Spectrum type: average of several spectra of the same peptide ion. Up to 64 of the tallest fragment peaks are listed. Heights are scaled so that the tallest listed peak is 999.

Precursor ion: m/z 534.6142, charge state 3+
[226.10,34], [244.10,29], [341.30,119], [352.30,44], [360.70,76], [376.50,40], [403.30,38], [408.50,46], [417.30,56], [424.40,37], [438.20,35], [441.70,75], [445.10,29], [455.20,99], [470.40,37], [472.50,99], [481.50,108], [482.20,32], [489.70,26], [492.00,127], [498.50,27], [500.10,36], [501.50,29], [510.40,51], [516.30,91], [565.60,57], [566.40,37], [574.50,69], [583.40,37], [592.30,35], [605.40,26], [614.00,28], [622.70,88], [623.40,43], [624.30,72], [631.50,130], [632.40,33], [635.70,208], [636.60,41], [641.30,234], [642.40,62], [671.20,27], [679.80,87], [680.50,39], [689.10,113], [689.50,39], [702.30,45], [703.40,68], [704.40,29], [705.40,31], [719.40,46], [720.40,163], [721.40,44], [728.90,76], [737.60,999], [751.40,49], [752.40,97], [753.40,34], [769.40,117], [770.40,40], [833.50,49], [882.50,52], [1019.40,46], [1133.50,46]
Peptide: KPEVEHLQGENPPK - 99%
Formula: C70H112N20O23; Bond coverage: 9 of 13; Protein match: Cell division cycle protein 48 (cdc48, Q9P3A7)
Annotation: y2 at 244.10, y3 at 341.30, b6^2+ at 360.70, b7^2+ at 417.30, y4-17 at 438.20, y4 at 455.20, b8-18^2+ at 472.50, b8^2+ at 481.50, y13^3+ at 492.00, b10^2+ at 574.50, b5 at 583.40, b11-18^2+ or b11-17^2+ at 622.70, b11^2+ at 631.50, y6 at 641.30, y6 M+1 at 642.40, b12^2+ or y12-18^2+ at 679.80, y12^2+ at 689.10, b6-17 at 703.40, b6-17 M+1 at 704.40, b6 at 720.40, b6 M+1 at 721.40, y13^2+ at 737.60, y7-18 at 751.40, y7-17 at 752.40, y7-17 M+1 at 753.40, y7 at 769.40, y7 M+1 at 770.40, b7 at 833.50, y8 at 882.50

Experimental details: The sample was prepared from Schizosaccharomyces pombe. The fragmentation method was CID. Fragment masses are of low resolution, good to about 0.5 m/z.